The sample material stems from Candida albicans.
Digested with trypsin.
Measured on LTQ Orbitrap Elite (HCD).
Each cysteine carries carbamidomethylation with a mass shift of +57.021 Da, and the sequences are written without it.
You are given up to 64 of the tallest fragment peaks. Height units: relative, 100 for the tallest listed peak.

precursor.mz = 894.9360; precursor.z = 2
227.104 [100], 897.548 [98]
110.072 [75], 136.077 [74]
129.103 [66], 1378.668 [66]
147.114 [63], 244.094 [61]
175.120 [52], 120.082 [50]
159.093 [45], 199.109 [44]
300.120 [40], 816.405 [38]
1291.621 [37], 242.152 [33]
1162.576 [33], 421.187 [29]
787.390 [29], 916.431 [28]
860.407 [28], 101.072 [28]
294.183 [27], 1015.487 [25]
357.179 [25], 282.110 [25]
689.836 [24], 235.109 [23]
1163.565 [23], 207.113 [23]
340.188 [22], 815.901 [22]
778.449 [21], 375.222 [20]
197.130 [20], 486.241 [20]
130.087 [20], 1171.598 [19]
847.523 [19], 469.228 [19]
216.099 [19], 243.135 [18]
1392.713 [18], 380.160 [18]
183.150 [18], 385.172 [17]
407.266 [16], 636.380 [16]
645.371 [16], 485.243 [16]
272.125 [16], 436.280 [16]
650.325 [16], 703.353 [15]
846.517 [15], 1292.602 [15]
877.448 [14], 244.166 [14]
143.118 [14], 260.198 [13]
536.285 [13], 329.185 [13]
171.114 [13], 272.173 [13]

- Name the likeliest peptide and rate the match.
  1) GTPEIEFVEHNGANFK | 0.99

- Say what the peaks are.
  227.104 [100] ?, 897.548 [98] ?
110.072 [75] Imm-H, 136.077 [74] ?
129.103 [66] y1-H2O, 1378.668 [66] ?
147.114 [63] y1, 244.094 [61] ?
175.120 [52] ?, 120.082 [50] Imm-F
159.093 [45] ?, 199.109 [44] ?
300.120 [40] ?, 816.405 [38] y14++ M+1
1291.621 [37] y11, 242.152 [33] ?
1162.576 [33] y10, 421.187 [29] ?
787.390 [29] y7, 916.431 [28] y8
860.407 [28] ?, 101.072 [28] ?
294.183 [27] y2, 1015.487 [25] y9
357.179 [25] a4, 282.110 [25] ?
689.836 [24] ?, 235.109 [23] ?
1163.565 [23] ?, 207.113 [23] ?
340.188 [22] int(PEI), 815.901 [22] y14++
778.449 [21] ?, 375.222 [20] ?
197.130 [20] ?, 486.241 [20] ?
130.087 [20] y1-NH3, 1171.598 [19] ?
847.523 [19] ?, 469.228 [19] ?
216.099 [19] ?, 243.135 [18] ?
1392.713 [18] ?, 380.160 [18] ?
183.150 [18] ?, 385.172 [17] b4
407.266 [16] ?, 636.380 [16] ?
645.371 [16] ?, 485.243 [16] ?
272.125 [16] ?, 436.280 [16] ?
650.325 [16] y6, 703.353 [15] ?
846.517 [15] ?, 1292.602 [15] b12-H2O
877.448 [14] ?, 244.166 [14] ?
143.118 [14] ?, 260.198 [13] ?
536.285 [13] y5, 329.185 [13] ?
171.114 [13] ?, 272.173 [13] ?

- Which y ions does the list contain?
  y1, y2, y5, y6, y7, y8, y9, y10, y11 and y14.

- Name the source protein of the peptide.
  Acylglycerol lipase (CAALFM_C109980CA, A0A1D8PEQ8), residues 12 to 27.

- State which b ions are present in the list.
  b4.